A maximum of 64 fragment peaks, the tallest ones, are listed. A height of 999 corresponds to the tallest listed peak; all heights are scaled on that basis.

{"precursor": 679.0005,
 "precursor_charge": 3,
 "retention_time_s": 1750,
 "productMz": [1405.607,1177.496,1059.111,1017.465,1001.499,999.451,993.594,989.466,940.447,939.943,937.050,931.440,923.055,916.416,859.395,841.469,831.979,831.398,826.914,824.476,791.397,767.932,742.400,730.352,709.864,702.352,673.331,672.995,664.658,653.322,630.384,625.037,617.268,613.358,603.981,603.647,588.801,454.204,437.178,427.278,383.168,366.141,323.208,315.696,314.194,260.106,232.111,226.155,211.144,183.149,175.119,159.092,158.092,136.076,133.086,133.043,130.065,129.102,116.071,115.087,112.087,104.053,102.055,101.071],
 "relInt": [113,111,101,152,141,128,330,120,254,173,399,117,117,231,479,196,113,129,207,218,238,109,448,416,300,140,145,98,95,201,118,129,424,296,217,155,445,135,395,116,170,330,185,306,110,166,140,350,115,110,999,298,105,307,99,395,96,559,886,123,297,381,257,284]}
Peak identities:
mz,ion
175.12,y1
630.38,y4
315.70,y4^2
588.80,y9^2
653.32,y10^2
709.86,y11^2
791.40,y12^2
826.91,y13^2
603.65,y14^3
383.17,b3
454.20,b4
617.27,b5
730.35,b6
859.40,b7
916.42,b8
1017.47,b9
1177.50,b10
1405.61,b12
158.09,y1-17
314.19,y2-17
427.28,y3-17
613.36,y4-17
742.40,y5-17
841.47,y6-17
1001.50,y7-17
366.14,b3-17
437.18,b4-17
999.45,b9-18
702.35,a6
831.40,a7
989.47,a9
673.00,p-18^3
232.11,C(cam)V-28 internal
260.11,C(cam)V internal
101.07,imm Q
102.06,imm E
112.09,imm R-17
133.04,imm C(cam)
136.08,imm Y
159.09,imm W
603.98,y14^3+i
673.33,p-18^3+i
ID: (pyro)-QDRAYLEGTC(cam)VEWLRR (prob. 0.99)
Error: +2.7 ppm | Measured neutral mass: 2033.980 Da | Stretches of unproven order: Q1-D2, V11-E12, W13-R15

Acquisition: The sample under study is from Homo sapiens. The study asks why the celiac disease associated HLA-DQ variants DQ2.5, DQ2.2 and DQ7.5 carry different disease risks by comparing the self-peptides they present. HLA-DQ molecules were affinity purified from nine EBV-transformed B-lymphoblastoid cell lines, three per DQ type, and the bound peptides were eluted. Each cell line had two biological experiments, each run in triplicate by LC-MS/MS, for label-free relative quantification and binding motif analysis. The sample: strain: EBV-transformed B-lymphoblastoid cell line; material: cells; medium: RPMI with 10% fetal calf serum; extract: HLA-DQ bound peptides, anti-DQ affinity purification and acid elution; method: nano-LC C18, Q Exactive data-dependent acquisition, positive mode. Fragment ions were generated by HCD.